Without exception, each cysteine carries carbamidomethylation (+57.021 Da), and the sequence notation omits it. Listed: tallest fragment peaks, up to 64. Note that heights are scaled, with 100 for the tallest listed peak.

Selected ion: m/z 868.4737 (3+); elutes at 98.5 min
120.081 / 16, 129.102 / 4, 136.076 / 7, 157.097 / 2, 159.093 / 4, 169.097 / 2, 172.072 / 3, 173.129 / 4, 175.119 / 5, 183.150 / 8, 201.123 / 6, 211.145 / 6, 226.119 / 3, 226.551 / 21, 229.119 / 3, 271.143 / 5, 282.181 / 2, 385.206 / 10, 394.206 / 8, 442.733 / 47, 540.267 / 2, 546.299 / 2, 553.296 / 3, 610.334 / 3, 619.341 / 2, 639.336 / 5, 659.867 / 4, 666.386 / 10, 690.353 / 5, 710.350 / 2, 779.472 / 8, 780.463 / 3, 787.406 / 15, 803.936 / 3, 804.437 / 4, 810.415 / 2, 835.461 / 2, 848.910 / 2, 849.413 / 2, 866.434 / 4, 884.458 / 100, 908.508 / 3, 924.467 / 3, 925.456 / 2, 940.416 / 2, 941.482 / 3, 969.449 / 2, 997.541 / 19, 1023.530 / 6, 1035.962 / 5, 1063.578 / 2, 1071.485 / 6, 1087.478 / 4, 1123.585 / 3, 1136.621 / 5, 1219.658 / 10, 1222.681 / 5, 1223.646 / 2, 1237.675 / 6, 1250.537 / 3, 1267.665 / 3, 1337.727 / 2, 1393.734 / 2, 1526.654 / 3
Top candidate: VGLDPALIEDITVGNVLPPGSGASAAR(me)
Estimated confidence: 35%
Lower-ranked matches: another sequence or form (confidence 65%)
Annotated peaks: 129.102 -> a2; 157.097 -> b2; 169.097 -> internal PA; 172.072 -> internal GN; 173.129 -> internal TV-CO; 183.150 -> internal LP-CO; 201.123 -> internal TV; 211.145 -> internal LP; 229.119 -> internal LD; 282.181 -> internal PAL; 385.206 -> b4; 394.206 -> y9(2+); 442.733 -> y10(2+); 546.299 -> y6; 553.296 -> b6; 639.336 -> internal PALIED; 666.386 -> b7; 690.353 -> y8; 779.472 -> b8; 787.406 -> y9; 884.458 -> y10; 908.508 -> b9; 997.541 -> y11; 1023.530 -> b10; 1136.621 -> b11; 1219.658 -> b12-H2O; 1237.675 -> b12; 1267.665 -> y14

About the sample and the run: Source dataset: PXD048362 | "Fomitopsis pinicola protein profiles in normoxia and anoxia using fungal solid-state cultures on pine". The sample comes from Fomitopsis pinicola. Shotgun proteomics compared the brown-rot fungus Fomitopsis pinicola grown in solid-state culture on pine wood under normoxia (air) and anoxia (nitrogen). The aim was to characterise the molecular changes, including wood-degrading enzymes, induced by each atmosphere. Digestion protease: trypsin. The instrument used was Orbitrap Exploris 480.